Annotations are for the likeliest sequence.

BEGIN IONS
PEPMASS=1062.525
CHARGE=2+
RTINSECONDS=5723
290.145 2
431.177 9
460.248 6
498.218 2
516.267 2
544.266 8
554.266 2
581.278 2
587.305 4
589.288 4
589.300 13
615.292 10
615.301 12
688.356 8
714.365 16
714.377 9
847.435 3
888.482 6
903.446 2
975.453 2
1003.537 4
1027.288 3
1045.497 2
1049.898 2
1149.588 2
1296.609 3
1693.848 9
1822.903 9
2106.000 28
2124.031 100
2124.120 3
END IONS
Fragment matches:
290.145 → y2
460.248 → y4
589.300 → y5
688.356 → y6
888.482 → y8
1149.588 → y10
1296.609 → y11
1693.848 → y15
847.435 → y15++
1822.903 → y16
431.177 → b4
544.266 → b5
615.301 → b6
714.365 → b7
975.453 → b9
903.446 → y16-NH3++
516.267 → a5
587.305 → a6
2124.031 → prec
Potential peptides: {"SDVELAVNM[Oxidation]FNSLVEAVDR": "99%"}
Modified residues: oxidation on M9
Formula: C90H146N24O33S
Intensity explained: 75%
Backbone bonds with an ion: 12 of 18
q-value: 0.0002
Source protein: DUF2786 domain-containing protein (A0AB39AIG6)
Position in protein: 134-152
Precursor neutral mass: 2123.035 Da

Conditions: For digestion, trypsin was used. Instrument used: timsTOF HT.